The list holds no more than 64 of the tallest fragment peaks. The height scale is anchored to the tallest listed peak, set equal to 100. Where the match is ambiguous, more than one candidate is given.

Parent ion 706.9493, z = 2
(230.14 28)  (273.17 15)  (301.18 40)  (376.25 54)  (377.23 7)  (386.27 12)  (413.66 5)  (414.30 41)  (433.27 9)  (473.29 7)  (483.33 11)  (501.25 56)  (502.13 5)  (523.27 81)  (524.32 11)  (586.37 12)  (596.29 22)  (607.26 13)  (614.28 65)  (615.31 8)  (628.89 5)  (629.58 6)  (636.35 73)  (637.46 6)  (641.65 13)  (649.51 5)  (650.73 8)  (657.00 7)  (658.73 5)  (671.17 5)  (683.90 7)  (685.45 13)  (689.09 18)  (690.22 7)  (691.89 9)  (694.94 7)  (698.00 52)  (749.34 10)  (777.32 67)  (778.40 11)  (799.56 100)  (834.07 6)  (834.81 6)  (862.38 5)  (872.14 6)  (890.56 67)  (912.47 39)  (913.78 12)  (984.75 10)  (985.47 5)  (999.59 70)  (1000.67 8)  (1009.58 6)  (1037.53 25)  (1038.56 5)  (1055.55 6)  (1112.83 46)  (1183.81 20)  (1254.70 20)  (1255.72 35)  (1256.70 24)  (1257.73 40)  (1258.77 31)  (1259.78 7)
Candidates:
1. [TMT6plex]-ALSLYLFK[TMT6plex] 0.99
Elemental formula: C64[13C]8H115N11[15N]2O15
Mass error: -0.3 ppm
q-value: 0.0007
Precursor neutral mass: 1411.884 Da
Specificity: one end was not made by the enzyme
Marked peaks:
m/z 376.25: y(1)
m/z 523.27: y(2)
m/z 636.35: y(3)
m/z 799.56: y(4)
m/z 912.47: y(5)
m/z 999.59: y(6)
m/z 1112.83: y(7)
m/z 301.18: b(1)
m/z 414.30: b(2)
m/z 501.25: b(3)
m/z 614.28: b(4)
m/z 777.32: b(5)
m/z 890.56: b(6)
m/z 1037.53: b(7)
m/z 483.33: b(3)-H2O
m/z 596.29: b(4)-H2O
m/z 273.17: a(1)
m/z 386.27: a(2)
m/z 473.29: a(3)
m/z 586.37: a(4)
m/z 1009.58: a(7)
m/z 698.00: precursor-H2O²⁺
m/z 377.23: y(1) iso1
m/z 502.13: b(3) iso1
m/z 524.32: y(2) iso1
m/z 615.31: b(4) iso1
m/z 637.46: y(3) iso1
m/z 778.40: b(5) iso1
m/z 1000.67: y(6) iso1
m/z 1038.56: b(7) iso1

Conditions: The sample was sourced from Homo sapiens. Recorded for this sample: material: cells (streptavidin-enriched proximity-labeled proteins); genotype: doxycycline-inducible AT1R-APEX overexpression; extract: biotin-streptavidin enrichment; method: TMT multiplexed labeling, Orbitrap. Digestion enzyme: trypsin. Note that fragmentation was by CID. Expect fragment mass errors of up to 0.5 m/z.